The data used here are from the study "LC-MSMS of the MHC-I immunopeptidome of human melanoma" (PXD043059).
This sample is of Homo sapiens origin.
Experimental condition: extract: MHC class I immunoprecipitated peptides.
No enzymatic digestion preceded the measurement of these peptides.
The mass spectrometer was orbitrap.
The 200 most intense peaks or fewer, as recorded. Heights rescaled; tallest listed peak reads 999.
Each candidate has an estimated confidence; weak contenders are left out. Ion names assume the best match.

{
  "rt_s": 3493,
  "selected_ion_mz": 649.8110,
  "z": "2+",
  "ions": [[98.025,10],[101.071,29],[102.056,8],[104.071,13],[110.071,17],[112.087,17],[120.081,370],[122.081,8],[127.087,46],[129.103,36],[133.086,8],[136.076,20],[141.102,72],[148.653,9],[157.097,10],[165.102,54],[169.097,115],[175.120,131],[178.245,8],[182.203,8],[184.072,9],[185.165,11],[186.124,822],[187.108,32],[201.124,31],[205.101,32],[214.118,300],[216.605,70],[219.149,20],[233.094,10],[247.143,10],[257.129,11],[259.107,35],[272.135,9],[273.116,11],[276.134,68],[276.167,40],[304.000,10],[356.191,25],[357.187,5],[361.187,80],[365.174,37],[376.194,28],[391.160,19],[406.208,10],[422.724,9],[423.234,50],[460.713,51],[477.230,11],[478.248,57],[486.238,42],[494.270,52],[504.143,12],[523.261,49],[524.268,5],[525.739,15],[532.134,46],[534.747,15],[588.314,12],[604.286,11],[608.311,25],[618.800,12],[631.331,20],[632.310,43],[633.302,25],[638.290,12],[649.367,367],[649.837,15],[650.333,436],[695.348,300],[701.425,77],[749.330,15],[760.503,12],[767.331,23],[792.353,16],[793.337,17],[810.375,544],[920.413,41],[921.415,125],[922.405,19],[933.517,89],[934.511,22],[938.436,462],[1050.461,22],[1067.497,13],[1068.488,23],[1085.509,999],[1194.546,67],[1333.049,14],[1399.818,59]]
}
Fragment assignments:
  175.12 y1
  276.17 y2
  423.23 y3
  494.27 y4
  608.31 y5
  695.35 y6
  810.38 y7
  938.44 y8
  1085.51 y9
  214.12 b2
  361.19 b3
  406.21 y3-NH3
  792.35 y7-H2O
  793.34 y7-NH3
  920.41 y8-H2O
  921.42 y8-NH3
  460.71 y8-H2O++
  1067.50 y9-H2O
  1068.49 y9-NH3
  534.75 y9-NH3++
  186.12 a2
  219.15 int(VF-CO)
  247.14 int(VF)
  276.13 int(FQ)
  391.16 int(FQD)
  101.07 Q immonium
  112.09 R-NH3 immonium
  120.08 F immonium
Top hit: NVFQDSNAFTR
How sure: 99%
Could also be: none
PTMs: none | Calculated mass: 1297.6051 Da | Bonds covered: 9 of 10 | Organism: Homo sapiens | Residues whose order the peaks leave open: N1-V2